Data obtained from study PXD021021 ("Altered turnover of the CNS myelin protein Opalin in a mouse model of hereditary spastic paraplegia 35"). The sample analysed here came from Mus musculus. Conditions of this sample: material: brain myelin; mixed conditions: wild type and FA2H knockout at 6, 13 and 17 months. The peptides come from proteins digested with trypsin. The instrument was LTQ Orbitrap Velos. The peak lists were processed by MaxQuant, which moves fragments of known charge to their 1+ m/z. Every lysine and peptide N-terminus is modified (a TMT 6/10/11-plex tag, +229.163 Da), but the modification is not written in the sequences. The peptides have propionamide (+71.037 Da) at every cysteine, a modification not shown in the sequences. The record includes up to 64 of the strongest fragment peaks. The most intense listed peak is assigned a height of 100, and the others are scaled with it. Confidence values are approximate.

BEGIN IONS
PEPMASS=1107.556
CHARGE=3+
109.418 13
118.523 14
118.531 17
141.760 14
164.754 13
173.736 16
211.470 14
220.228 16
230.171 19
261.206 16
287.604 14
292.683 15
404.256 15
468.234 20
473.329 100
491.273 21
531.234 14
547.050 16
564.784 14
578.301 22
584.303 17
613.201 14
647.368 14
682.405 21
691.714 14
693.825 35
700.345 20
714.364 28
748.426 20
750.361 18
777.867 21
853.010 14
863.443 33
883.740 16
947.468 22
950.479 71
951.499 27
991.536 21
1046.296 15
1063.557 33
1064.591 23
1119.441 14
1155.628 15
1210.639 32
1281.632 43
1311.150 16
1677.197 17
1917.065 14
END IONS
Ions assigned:
  473.329 y2 +PK
  647.368 y3 +C
  748.426 y4 +T
  863.443 y5 +D
  950.479 y6 +S
  1063.557 y7 +I
  1210.639 y8 +F
  951.499 y15-NH3++
  1281.632 b9-CH4SO
  230.171 intact tag
Candidate: AIHM[Oxidation]ALDCCGIAGPLEQFISDTCPK
Estimated probability: 0.55
Next best: AIHMALDCCGIAGP[Oxidation]LEQFISDTCPK, probability 0.35
The doubt is over which residue is modified.